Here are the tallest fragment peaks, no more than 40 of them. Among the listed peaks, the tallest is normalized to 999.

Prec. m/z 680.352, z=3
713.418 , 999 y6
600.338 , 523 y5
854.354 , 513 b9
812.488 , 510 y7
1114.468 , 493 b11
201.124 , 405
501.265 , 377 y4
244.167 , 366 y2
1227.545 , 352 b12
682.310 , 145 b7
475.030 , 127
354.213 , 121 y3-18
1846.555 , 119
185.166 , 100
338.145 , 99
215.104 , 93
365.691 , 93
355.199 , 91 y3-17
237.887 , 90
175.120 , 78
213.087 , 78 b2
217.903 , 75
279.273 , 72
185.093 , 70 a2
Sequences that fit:
  DPAPETADGPYLVIVEQPK, 99%
Chemical formula: C92H143N21O31
Bond coverage: 9 of 18
From protein: Nuclear factor NF-kappa-B p100 subunit (Nfkb2, Q9WTK5)
Protein positions: 29-47
Taxon: Mus musculus
Observed mass: 2038.034 Da

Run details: The sample originates from Mus musculus. The digesting enzyme was trypsin. Instrument: Q Exactive, HCD.